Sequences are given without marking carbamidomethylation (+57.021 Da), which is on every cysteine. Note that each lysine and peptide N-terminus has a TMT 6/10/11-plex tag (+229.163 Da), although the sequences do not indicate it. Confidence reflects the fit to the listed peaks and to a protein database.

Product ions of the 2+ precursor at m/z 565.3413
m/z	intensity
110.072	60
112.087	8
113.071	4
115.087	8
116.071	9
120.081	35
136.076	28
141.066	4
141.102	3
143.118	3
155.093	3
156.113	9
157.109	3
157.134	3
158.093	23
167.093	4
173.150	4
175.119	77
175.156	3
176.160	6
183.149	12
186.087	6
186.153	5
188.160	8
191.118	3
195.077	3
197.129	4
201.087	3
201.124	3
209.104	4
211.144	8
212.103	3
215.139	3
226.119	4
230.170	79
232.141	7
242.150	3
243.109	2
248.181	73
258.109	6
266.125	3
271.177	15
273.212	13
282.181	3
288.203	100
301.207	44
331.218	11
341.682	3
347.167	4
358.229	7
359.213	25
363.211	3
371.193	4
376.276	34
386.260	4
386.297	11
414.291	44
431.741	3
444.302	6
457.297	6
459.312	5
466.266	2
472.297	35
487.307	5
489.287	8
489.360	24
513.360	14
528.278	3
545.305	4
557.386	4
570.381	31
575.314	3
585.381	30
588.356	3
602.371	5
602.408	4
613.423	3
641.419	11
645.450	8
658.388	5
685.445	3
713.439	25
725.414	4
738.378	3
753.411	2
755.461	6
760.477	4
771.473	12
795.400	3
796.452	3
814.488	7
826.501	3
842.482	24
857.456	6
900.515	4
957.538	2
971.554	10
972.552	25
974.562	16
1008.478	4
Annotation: y1 +R at 175.119, y2 +I at 288.203, y4 +QE at 545.305, y5 +I at 658.388, y6 +L at 771.473, b1 +E at 359.213, b2 +L at 472.297, b3 +I at 585.381, b4 +Q at 713.439, b5 +E at 842.482, y1-H2O at 157.109, y1-NH3 at 158.093, y2-NH3 at 271.177, y4-NH3 at 528.278, a1 at 331.218, a2 at 444.302, a3 at 557.386, a4 at 685.445, a5 at 814.488, internal IQE at 371.193, Imm-R-NH3 at 112.087, intact tag at 230.170
Call: ELIQEIR (0.99)
Chemical formula: C47[13C]4H89N12[15N]O15 | Precursor error: -2.2 ppm | From protein: D-fructose 1,6-bisphosphatase class 2/sedoheptulose 1,7-bisphosphatase (Synpcc7942_0505, Q31QY2) | Residues: 181-187 | Protein's organism: Synechococcus elongatus | Residues the ladder does not order: none

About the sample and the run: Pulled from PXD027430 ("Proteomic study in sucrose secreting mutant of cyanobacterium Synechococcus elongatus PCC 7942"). Sample: Synechococcus elongatus PCC 7942 = FACHB-805. Experimental condition: strain: PCC 7942. Digested with trypsin. The instrument was Q Exactive HF.